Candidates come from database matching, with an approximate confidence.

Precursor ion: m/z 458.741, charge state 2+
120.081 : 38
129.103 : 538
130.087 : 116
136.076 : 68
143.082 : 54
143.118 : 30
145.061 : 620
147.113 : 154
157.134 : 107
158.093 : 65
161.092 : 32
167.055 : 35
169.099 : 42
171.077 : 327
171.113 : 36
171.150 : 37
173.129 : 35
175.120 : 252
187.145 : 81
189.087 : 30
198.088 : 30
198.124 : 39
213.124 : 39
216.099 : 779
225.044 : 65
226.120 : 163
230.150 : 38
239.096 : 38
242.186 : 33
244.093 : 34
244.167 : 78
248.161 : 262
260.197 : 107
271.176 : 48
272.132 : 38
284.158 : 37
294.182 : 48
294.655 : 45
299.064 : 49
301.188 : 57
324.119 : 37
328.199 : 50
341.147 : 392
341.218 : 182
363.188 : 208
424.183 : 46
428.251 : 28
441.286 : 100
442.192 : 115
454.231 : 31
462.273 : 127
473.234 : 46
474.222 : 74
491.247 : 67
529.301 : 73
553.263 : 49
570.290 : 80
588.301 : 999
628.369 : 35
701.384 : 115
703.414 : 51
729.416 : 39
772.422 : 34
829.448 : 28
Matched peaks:
147.11 y1
248.16 y2
363.19 y3
491.25 y4
588.30 y5
294.66 y5²⁺
701.38 y6
772.42 y7
829.45 y8
145.06 b2
216.10 b3
129.10 y1-H2O
130.09 y1-NH3
230.15 y2-H2O
473.23 y4-H2O
474.22 y4-NH3
570.29 y5-H2O
198.09 b3-H2O
198.12 internal PQ-CO
226.12 internal PQ
244.09 internal QD
341.15 internal PQD
442.19 internal PQDT
454.23 internal LPQD
Candidate sequences: {"SGALPQDTK": "very strong, 99%"}
Modifications: none; Chemical formula: C38H65N11O15; Calculated mass: 915.4662 Da; Share of listed intensity explained: 65%; Bond coverage: 8 of 8; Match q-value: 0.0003; Observed mass: 915.467 Da; Residues the ladder does not order: none

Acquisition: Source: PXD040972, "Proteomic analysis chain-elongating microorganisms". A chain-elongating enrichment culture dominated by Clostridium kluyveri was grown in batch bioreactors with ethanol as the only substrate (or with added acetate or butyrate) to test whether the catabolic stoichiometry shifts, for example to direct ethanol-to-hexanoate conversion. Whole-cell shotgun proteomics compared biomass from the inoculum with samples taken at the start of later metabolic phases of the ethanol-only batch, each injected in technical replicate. Experimental condition: organism: Clostridium kluyveri-dominated enrichment culture; material: cell pellet; medium: mineral medium. Protein cleavage by trypsin. Acquisition details: instrument Q Exactive, fragmentation HCD.